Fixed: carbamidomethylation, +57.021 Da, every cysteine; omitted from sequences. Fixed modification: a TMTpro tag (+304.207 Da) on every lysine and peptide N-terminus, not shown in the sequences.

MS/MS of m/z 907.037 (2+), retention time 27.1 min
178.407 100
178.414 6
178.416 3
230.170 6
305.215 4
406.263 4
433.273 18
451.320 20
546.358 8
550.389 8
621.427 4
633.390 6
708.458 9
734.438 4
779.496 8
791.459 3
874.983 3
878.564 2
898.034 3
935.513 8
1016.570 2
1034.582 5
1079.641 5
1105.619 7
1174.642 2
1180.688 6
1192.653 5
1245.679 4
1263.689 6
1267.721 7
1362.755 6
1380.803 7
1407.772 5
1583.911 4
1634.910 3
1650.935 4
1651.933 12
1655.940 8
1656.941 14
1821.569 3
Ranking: {"QLSTGGSVASAVK": "high, 99%"}
Monoisotopic mass: 1812.0602 Da
Intensity explained: 49%
Cleavage: one end was not made by the enzyme
Peak annotations: 305.215 -> intact tag, 433.273 -> b1, 451.320 -> y1, 546.358 -> b2, 550.389 -> y2, 621.427 -> y3, 633.390 -> b3, 708.458 -> y4, 734.438 -> b4, 779.496 -> y5, 791.459 -> b5, 878.564 -> y6, 898.034 -> p-H2O^2, 935.513 -> b7, 1016.570 -> b8-H2O, 1034.582 -> b8, 1079.641 -> y9, 1105.619 -> b9, 1174.642 -> b10-H2O, 1180.688 -> y10, 1192.653 -> b10, 1245.679 -> b11-H2O, 1263.689 -> b11, 1267.721 -> y11, 1362.755 -> b12, 1380.803 -> y12

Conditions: The analysed material came from Homo sapiens. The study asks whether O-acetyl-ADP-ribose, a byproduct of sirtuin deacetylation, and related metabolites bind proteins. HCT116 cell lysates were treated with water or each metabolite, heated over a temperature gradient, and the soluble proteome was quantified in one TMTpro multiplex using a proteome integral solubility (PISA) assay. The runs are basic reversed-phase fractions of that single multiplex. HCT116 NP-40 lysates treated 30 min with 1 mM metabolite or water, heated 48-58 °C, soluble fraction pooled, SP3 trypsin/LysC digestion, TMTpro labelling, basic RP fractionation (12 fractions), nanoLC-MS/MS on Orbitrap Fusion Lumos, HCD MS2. Conditions of this sample: strain: HCT116; material: cell lysate; extract: soluble fraction after 48-58 °C heat gradient; multiplexed treatments: water control, O-acetyl-ADP-ribose, ADP-ribose, nicotinamide, NAD, AMP (1 mM each). Proteolytic enzyme: trypsin. Acquired on Orbitrap Fusion Lumos with HCD.